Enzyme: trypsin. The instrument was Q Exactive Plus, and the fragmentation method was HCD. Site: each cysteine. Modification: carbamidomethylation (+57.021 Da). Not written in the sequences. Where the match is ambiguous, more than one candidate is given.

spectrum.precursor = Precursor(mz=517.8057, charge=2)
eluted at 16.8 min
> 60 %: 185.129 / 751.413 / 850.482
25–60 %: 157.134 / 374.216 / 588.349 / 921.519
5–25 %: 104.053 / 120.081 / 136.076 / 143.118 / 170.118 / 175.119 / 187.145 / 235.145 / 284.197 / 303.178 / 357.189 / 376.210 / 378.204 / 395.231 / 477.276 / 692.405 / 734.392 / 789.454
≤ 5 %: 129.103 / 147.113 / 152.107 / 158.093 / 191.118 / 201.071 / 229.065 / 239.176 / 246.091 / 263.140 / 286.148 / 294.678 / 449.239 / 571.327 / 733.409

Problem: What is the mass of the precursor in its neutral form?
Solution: Neutral mass = 2 × (m/z − 1.00728) = 1033.597 Da.

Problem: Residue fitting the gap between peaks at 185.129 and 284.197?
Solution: The gap is 99.068, which matches valine (V), residue mass 99.068.

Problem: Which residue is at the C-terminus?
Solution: Residue: arginine (R).

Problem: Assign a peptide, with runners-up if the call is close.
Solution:
* LAVYK[+86.0368]AGAR - 0.90

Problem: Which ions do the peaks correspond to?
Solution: immonium Y = 136.076, a2 = 157.134, y1-NH3 = 158.093, y1 = 175.119, b2 = 185.129, int VY-CO = 235.145, int VY = 263.140, b3 = 284.197, y5 2+ = 294.678, y3 = 303.178, y4-NH3 = 357.189, y4 = 374.216, y6 2+ = 376.210, int YK[+86.0368] = 378.204, b7 2+ = 395.231, int YK[+86.0368]A = 449.239, int VYK[+86.0368] = 477.276, y5-NH3 = 571.327, y5 = 588.349, y6-NH3 = 734.392, y6 = 751.413, b7 = 789.454, y7 = 850.482, y8 = 921.519